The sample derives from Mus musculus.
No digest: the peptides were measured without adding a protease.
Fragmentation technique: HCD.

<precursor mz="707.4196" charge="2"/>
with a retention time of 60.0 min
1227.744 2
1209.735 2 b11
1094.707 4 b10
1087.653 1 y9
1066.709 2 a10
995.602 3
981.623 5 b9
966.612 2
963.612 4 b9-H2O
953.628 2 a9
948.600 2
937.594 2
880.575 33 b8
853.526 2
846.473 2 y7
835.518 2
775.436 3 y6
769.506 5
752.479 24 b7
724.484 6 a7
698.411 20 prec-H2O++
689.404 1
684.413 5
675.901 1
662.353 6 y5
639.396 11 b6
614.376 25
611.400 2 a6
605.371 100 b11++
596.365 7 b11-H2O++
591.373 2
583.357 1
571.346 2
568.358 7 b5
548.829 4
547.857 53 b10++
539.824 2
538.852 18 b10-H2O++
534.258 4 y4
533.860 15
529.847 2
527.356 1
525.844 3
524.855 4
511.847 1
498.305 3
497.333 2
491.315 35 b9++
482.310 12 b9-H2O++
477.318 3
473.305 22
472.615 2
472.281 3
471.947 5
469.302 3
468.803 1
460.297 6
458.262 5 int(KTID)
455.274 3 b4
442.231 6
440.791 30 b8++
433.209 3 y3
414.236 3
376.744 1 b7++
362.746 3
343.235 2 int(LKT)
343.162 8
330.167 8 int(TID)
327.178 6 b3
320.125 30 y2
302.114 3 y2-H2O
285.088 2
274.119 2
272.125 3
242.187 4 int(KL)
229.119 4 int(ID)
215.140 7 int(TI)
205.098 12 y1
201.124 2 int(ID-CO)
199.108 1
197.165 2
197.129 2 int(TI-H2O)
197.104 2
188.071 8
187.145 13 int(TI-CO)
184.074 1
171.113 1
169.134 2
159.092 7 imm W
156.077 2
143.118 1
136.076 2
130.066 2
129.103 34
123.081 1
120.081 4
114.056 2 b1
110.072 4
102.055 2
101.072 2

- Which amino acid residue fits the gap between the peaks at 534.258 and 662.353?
  Between the peaks lies a gap of 128.095, matching lysine (K), for which the residue mass is 128.095.

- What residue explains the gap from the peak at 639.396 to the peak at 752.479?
  Measured gap 113.083 versus residue mass 113.084: a match to leucine or isoleucine (L/I).

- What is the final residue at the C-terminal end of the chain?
  Tryptophan [W].

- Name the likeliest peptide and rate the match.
  (ac)-AGRKLALKTIDW - secure

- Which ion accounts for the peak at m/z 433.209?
  Assignment for m/z 433.209: y3, i.e. the last 3 residues (IDW), charge 1+.

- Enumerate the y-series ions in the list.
  y1, y2, y3, y4, y5, y6, y7 and y9.

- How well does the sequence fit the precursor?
  Theoretical m/z 707.4143; mass error +7.5 ppm.

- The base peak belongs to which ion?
  Identity of m/z 605.371: b11++ - the first 11 residues (AGRKLALKTID), charge 2+.